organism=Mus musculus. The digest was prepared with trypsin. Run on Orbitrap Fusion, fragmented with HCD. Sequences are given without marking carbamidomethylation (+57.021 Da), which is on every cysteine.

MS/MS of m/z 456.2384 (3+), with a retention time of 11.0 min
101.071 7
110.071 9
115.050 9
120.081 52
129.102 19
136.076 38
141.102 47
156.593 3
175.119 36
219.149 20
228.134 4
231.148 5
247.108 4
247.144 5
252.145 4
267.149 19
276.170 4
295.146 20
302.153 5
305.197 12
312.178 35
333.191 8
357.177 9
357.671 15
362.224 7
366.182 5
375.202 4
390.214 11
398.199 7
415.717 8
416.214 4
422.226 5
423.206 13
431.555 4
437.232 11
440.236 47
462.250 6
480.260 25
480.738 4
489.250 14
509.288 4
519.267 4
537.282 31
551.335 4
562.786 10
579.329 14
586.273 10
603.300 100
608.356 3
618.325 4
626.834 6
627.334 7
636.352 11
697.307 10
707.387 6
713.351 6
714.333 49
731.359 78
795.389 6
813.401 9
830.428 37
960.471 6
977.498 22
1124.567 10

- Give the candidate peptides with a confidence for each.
  1. K[GG]FFVQYQHR - very high, 99%

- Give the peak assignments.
  101.071 [imm Q], 110.071 [imm H], 120.081 [imm F], 136.076 [imm Y], 156.593 [y2++], 175.119 [y1], 219.149 [internal-FV-CO], 228.134 [internal-VQ], 247.144 [internal-FV], 267.149 [internal-FF-CO], 295.146 [internal-FF], 302.153 [y4++], 312.178 [y2], 357.671 [y5-NH3++], 366.182 [y5++], 375.202 [internal-FVQ], 390.214 [b2], 415.717 [y6++], 422.226 [y3-H2O], 423.206 [y3-NH3], 440.236 [y3], 480.738 [y7-NH3++], 489.250 [y7++], 509.288 [a3], 519.267 [b3-H2O], 537.282 [b3], 562.786 [y8++], 586.273 [y4-NH3], 603.300 [y4], 608.356 [a4], 636.352 [b4], 714.333 [y5-NH3], 731.359 [y5], 813.401 [y6-NH3], 830.428 [y6], 960.471 [y7-NH3], 977.498 [y7], 1124.567 [y8]

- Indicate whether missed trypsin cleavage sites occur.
  No site was missed.